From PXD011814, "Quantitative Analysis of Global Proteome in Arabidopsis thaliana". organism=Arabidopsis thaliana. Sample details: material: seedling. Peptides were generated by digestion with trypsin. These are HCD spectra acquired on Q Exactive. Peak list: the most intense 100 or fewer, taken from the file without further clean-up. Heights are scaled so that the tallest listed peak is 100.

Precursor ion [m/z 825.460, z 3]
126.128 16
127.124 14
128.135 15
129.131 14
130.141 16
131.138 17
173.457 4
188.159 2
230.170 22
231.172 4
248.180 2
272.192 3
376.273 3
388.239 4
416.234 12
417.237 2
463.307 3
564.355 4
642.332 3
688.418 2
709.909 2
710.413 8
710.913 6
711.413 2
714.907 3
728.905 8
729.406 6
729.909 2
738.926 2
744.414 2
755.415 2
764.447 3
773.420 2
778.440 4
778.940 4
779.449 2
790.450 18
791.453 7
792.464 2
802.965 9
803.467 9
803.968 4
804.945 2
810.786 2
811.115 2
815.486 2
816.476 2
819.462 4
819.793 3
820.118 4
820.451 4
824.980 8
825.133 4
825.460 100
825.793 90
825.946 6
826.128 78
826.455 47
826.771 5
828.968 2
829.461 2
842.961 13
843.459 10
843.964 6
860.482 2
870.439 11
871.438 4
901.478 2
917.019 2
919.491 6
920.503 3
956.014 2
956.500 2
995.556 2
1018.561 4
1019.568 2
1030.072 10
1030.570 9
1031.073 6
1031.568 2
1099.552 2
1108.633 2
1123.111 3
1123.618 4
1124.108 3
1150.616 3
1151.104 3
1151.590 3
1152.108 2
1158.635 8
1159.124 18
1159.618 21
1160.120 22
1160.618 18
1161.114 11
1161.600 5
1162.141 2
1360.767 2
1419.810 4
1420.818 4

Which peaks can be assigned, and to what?
376.27 y1+, 463.31 y2+, 564.36 y3+, 790.45 y5+, 919.49 y6+, 1018.56 y7+, 688.42 y8++, 802.97 y10++, 860.48 y11++, 917.02 y12++, 1030.07 y14++, 416.23 b2+, 642.33 b4+, 755.42 b5+, 870.44 b6+, 1099.55 b8+, 728.91 b9++, 778.44 b10++, 842.96 b11++, 956.01 b13++, 773.42 y5-NH3+, 901.48 y6-H2O+, 388.24 a2+, 819.46 precursor-H2O+++, 825.46 precursor+++, 230.17 tag ion, 126.13 reporter ion, 127.12 reporter ion, 128.14 reporter ion, 129.13 reporter ion, 130.14 reporter ion, 131.14 reporter ion, 231.17 tag ion M+1, 417.24 b2+ M+1, 729.41 b9++ M+1, 729.91 b9++ M+2, 778.94 b10++ M+1, 779.45 b10++ M+2, 791.45 y5+ M+1, 803.47 y10++ M+1, 803.97 y10++ M+2, 819.79 precursor-H2O+++ M+1, 825.79 precursor+++ M+1, 826.13 precursor+++ M+2, 826.46 precursor+++ M+3, 843.46 b11++ M+1, 843.96 b11++ M+2, 871.44 b6+ M+1, 1019.57 y7+ M+1, 1030.57 y14++ M+1, 1031.07 y14++ M+2, 1031.57 y14++ M+3

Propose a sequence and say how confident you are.
- (+229.16)-GEPEIDTQK(+229.16)VEPETSK(+229.16) | 0.99

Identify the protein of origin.
Protein BOBBER 1 (BOB1, Q9LV09), residues 233 to 248 (other genes whose proteins hold it: 4).